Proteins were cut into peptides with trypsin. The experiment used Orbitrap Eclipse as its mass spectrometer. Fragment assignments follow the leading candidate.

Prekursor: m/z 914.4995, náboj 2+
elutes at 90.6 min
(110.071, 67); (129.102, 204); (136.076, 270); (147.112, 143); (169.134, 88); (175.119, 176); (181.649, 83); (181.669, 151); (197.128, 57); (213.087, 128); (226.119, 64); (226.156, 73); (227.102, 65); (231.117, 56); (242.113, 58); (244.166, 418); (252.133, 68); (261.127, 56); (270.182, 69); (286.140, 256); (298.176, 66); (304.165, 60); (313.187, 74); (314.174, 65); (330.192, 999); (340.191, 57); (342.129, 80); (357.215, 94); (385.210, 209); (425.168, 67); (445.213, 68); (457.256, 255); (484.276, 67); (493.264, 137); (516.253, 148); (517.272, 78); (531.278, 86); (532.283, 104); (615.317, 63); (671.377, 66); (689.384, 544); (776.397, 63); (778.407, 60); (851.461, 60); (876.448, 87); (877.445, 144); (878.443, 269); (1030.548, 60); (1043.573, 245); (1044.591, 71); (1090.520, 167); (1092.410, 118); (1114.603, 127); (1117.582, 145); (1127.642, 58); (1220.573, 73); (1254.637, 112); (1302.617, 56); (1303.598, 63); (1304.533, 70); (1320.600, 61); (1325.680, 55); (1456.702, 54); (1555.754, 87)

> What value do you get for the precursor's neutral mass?
It is 1826.984 Da, since (m/z − 1.00728) × 2 gives that value.

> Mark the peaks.
129.102 is y1-H2O | 147.112 is y1 | 226.119 is APG internal | 242.113 is PGS internal | 286.140 is b3 | 298.176 is SIP internal | 314.174 is DVV internal | 357.215 is a4 | 385.210 is b4 | 445.213 is DVVM internal | 484.276 is b5 | 493.264 is y5 | 615.317 is b6 | 671.377 is y7-H2O | 689.384 is y7 | 1043.573 is y11 | 1114.603 is y12

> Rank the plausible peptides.
VADVVMVAPGSIPVTTSGK
Confidence in the match: 99%

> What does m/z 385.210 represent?
The peak at m/z 385.210 is assigned to b4, which represents the first 4 residues (VADV), charge 1+.

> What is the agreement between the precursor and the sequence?
The error is +1.8 ppm relative to the theoretical m/z of 914.4979.

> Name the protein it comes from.
4-hydroxyphenylalkanoate adenylyltransferase (fadD29, P95141), residues 579 to 597.

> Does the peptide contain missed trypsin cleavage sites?
No.